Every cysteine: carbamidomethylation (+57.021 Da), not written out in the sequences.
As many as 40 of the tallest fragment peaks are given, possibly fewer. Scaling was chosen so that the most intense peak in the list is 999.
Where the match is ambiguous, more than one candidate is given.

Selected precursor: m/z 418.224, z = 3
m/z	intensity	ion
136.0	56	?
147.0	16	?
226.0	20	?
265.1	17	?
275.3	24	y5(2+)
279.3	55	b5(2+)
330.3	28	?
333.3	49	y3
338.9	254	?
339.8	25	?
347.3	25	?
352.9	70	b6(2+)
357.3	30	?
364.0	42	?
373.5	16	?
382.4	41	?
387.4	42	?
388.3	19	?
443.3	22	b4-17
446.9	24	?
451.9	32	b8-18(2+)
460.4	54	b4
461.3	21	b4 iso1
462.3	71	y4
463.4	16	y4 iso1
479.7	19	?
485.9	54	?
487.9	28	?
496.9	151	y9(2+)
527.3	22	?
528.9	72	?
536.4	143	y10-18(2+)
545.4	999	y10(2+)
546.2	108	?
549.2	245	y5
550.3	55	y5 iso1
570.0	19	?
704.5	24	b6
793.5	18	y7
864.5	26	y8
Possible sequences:
* YPKAPFSEVSK (0.99)
Modified residues: none; Elemental formula: C59H89N13O17; Bond coverage: 8 of 10; Species: Gallus gallus; Order not shown by the fragments: V9-K11

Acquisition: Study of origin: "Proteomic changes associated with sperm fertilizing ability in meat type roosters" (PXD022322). The sample derives from Gallus gallus. Recorded for this sample: material: spermatozoa. Proteolytic enzyme: trypsin. Analysis was carried out on LTQ Orbitrap Velos. MS2 resolution: low (0.5 m/z tolerance).